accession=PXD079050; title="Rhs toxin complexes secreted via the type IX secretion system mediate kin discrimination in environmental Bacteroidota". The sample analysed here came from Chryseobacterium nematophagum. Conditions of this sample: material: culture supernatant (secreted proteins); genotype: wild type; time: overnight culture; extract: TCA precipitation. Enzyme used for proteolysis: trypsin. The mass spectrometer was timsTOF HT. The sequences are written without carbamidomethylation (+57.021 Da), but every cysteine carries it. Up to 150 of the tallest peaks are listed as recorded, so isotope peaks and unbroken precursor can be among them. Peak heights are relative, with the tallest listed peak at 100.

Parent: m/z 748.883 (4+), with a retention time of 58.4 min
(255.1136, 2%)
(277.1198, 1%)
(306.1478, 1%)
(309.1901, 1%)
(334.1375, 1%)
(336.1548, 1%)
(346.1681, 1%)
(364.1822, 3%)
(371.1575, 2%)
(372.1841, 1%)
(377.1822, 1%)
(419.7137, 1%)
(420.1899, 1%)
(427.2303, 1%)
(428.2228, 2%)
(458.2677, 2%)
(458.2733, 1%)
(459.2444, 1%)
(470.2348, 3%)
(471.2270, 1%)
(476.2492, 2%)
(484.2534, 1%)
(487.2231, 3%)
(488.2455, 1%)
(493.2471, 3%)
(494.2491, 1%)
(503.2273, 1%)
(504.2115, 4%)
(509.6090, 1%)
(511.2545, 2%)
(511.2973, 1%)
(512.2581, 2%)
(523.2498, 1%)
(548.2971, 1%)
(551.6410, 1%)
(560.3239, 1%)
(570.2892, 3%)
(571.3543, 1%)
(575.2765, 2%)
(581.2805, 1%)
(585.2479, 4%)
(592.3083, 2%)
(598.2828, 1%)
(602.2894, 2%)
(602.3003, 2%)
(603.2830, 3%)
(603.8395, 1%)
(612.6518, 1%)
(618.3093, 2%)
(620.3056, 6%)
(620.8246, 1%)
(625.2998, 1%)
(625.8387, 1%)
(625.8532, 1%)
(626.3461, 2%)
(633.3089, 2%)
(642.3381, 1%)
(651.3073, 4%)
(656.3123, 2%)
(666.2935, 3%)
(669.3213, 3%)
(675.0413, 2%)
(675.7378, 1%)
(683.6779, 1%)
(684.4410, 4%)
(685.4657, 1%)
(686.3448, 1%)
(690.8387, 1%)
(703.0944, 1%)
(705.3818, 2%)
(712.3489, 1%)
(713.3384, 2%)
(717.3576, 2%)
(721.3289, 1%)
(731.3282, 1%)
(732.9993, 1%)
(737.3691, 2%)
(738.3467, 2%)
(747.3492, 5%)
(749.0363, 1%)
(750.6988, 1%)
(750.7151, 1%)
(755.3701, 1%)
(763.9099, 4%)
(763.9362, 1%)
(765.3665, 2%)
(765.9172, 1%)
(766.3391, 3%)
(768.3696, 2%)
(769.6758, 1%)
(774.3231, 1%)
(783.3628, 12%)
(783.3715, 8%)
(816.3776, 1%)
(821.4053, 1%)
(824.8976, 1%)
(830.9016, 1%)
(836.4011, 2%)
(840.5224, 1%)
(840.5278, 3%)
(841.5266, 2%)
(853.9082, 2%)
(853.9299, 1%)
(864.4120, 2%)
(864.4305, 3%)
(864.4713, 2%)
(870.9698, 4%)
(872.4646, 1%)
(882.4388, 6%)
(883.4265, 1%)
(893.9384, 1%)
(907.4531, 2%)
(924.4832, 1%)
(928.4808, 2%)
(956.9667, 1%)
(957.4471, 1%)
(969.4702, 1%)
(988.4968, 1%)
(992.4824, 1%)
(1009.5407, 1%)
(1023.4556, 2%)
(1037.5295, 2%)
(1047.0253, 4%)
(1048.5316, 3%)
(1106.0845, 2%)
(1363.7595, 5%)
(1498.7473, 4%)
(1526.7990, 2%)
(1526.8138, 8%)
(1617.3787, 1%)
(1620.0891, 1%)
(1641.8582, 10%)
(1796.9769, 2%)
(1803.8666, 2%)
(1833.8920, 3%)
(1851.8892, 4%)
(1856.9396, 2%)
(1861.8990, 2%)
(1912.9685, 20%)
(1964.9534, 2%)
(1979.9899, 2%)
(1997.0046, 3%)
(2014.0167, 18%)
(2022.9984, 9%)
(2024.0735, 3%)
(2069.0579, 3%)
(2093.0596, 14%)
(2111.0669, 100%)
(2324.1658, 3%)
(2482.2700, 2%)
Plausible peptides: {"YVTFSANVPTGDVDYLMVRPMGTFAIK": "very strong"}
Modified residues: none
Intensity explained: 55%
Backbone bonds with an ion: 16 of 26
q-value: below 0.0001
From protein: T9SS C-terminal target domain-containing protein (D1632_04700, A0A3M7LCL1)
Protein positions: 341-367
Fragment matches: internal-FSA = 306.1478 | internal-TFS = 336.1548 | b(3) = 364.1822 | internal-PTGD = 371.1575 | internal-GTFA = 377.1822 | internal-FSAN = 420.1899 | b(4)-H2O = 493.2471 | b(4)-H2O M+1 = 494.2491 | y(13)(3+) = 509.6090 | b(4) = 511.2545 | y(10)(2+) = 560.3239 | a(5) = 570.2892 | internal-PTGDVD = 585.2479 | b(5) = 598.2828 | y(11)(2+) = 625.8387 | y(11)(2+) M+1 = 626.3461 | b(6)-H2O = 651.3073 | b(6) = 669.3213 | y(20)(3+) = 737.3691 | a(7) = 755.3701 | y(13)(2+) = 763.9099 | b(7)-H2O = 765.3665 | b(7)-NH3 = 766.3391 | b(7) = 783.3715 | b(8)-H2O = 864.4305 | y(8) = 864.4713 | y(15)(2+) = 870.9698 | b(8) = 882.4388 | y(16)(2+) = 928.4808 | y(19)-H2O(2+) = 1047.0253 | y(12) = 1363.7595 | y(13) = 1526.8138 | y(14) = 1641.8582 | y(17) = 1912.9685 | y(18)-NH3 = 1997.0046 | y(18) = 2014.0167 | y(19)-H2O = 2093.0596 | y(19) = 2111.0669 | y(21) = 2324.1658 | y(23) = 2482.2700